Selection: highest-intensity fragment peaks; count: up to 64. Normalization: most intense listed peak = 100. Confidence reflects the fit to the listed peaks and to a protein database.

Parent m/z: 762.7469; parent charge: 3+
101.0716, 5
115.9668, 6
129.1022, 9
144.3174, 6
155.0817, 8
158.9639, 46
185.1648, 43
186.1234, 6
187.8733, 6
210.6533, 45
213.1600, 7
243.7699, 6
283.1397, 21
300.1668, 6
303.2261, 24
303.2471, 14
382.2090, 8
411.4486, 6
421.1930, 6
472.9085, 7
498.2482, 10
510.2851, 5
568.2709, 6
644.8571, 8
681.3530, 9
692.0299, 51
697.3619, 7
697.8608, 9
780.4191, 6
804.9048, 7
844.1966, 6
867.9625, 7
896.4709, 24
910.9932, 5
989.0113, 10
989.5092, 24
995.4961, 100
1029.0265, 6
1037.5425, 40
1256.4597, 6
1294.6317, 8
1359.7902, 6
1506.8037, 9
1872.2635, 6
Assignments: 995.4961 [y8] | 498.2482 [y8++] | 1294.6317 [y11 +NGK] | 697.3619 [y12++ +V] | 1506.8037 [y13 +I] | 867.9625 [y15++ +EV] | 896.4709 [y16++ +G] | 989.0113 [y18++ +GQ] | 1037.5425 [y19++ +P] | 692.0299 [y19+++] | 213.1600 [b2 +LV] | 681.3530 [b7] | 780.4191 [b8 +V] | 1029.0265 [y19-NH3++] | 185.1648 [a2] | 155.0817 [internal PG] | 186.1234 [internal GK] | 283.1397 [internal PGQ] | 300.1668 [internal NGK] | 382.2090 [internal VPGQ] | 568.2709 [internal PGQGEV] | 101.0716 [Imm-Q] | 697.8608 [y12++ isotope]
Possible sequences: {"LVPGQGEVIVNGKPGEIYFNR": 0.90}
PTMs: none; Monoisotopic mass: 2285.2168 Da; Share of listed intensity explained: 62%; Cleavages seen: 9 of 20; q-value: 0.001; Protein's organism: Synechocystis sp.; Residues the ladder does not order: L1-V2, G4-Q5, N11-K13, P14-R21

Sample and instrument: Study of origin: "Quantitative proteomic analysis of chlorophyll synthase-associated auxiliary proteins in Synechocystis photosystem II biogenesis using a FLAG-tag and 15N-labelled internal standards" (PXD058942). The sample was sourced from Synechocystis sp. PCC 6803. Experimental condition: strain: FLAG-ChlG/ΔchlG/ΔhliC; genotype: FLAG-tagged ChlG, chlG deletion, hliC knockout; material: thylakoid membranes; treatment: high light (300 µmol photons m-2 s-1); time: 2 h high light; medium: BG11; extract: anti-FLAG pulldown of FLAG-ChlG complexes. Enzyme used for proteolysis: trypsin. Instrument of acquisition: Q Exactive HF.